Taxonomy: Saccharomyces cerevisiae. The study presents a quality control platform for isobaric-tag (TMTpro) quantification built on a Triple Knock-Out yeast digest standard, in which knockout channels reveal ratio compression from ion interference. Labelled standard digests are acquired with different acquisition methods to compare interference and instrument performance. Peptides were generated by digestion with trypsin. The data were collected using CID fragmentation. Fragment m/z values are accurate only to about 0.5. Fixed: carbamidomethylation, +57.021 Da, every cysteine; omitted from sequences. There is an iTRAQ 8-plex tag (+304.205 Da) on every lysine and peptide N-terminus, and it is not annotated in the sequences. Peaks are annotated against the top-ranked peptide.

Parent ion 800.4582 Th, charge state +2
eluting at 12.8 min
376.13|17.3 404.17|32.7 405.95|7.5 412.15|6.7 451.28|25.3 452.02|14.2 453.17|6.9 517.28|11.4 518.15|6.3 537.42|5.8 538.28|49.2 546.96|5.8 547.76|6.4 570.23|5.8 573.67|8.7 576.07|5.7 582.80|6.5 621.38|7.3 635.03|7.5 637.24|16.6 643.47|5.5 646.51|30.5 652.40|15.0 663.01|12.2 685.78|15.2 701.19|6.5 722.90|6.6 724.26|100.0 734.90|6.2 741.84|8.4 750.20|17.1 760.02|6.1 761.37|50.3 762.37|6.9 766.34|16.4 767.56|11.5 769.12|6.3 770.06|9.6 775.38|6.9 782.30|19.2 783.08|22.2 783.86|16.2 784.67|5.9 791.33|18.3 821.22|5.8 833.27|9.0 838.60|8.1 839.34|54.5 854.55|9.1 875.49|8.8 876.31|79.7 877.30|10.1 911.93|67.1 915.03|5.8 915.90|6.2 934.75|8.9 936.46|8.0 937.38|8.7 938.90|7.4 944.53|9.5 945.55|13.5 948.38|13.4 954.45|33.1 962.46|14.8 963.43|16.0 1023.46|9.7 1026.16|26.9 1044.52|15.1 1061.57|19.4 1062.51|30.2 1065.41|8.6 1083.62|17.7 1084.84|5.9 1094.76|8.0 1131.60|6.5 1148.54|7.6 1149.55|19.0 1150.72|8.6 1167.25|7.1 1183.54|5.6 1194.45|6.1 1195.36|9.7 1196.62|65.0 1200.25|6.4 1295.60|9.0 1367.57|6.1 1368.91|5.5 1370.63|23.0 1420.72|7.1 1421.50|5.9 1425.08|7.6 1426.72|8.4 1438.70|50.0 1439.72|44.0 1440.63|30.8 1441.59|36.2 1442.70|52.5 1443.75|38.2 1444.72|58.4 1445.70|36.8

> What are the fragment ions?
451.28 y1 +K, 538.28 y2 +S, 637.24 y3 +V, 724.26 y4 +S, 839.34 y5 +D, 954.45 y6 +D, 1083.62 y7 +E, 1196.62 y8 +L, 404.17 b1 +V, 517.28 b2 +L, 646.51 b3 +E, 761.37 b4 +D, 876.31 b5 +D, 963.43 b6 +S, 1062.51 b7 +V, 1149.55 b8 +S, 936.46 y6-18, 937.38 y6-17, 1065.41 y7-18, 945.55 b6-18, 1044.52 b7-18, 1131.60 b8-18, 376.13 a1, 791.33 p-18(2+), 762.37 b4 M+1, 877.30 b5 M+1, 1150.72 b8 M+1

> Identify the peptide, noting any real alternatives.
VLEDDSVSK
ID confidence: 0.99

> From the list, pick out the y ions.
y1, y2, y3, y4, y5, y6, y7 and y8.

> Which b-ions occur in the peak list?
b1, b2, b3, b4, b5, b6, b7 and b8.

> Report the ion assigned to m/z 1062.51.
m/z 1062.51 corresponds to b7, i.e. the first 7 residues (VLEDDSV), charge 1+.

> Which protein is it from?
DnaJ-like protein 1 (DJP1, P40564), residues 377 to 385.